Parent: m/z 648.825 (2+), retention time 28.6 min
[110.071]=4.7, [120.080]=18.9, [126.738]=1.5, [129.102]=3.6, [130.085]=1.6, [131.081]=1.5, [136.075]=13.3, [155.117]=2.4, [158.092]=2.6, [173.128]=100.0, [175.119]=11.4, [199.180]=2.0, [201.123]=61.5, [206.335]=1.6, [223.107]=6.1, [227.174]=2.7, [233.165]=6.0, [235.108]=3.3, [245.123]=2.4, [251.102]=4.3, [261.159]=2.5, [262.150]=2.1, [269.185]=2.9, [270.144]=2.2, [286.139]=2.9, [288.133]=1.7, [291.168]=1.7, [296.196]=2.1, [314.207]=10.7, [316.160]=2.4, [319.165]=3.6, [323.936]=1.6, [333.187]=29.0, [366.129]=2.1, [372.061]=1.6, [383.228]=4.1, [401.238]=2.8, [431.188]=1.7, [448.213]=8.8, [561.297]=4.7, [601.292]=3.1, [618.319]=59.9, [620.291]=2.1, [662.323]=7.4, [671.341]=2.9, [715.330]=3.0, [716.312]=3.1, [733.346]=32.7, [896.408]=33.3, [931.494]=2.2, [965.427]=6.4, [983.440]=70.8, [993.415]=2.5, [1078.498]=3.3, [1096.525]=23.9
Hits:
* IISSFTPSSDSR (confidence 0.90)
Modified residues: none; Elemental formula: C55H89N15O21; Calculated monoisotopic mass: 1295.6357 Da; Intensity explained: 29%; Cleavages seen: 5 of 11; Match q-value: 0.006; Observed mass: 1295.635 Da; Residues the ladder does not order: F5-D10
Labelled peaks:
  120.080 imm F
  158.092 y1-NH3
  175.119 y1
  199.180 a2
  227.174 b2
  245.123 y2-NH3
  262.150 y2
  286.139 int. TPS
  296.196 b3-H2O
  314.207 b3
  383.228 b4-H2O
  401.238 b4
  896.408 y8
  965.427 y9-H2O
  983.440 y9

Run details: The digest was prepared with trypsin. Spectra were recorded on Q Exactive using HCD fragmentation.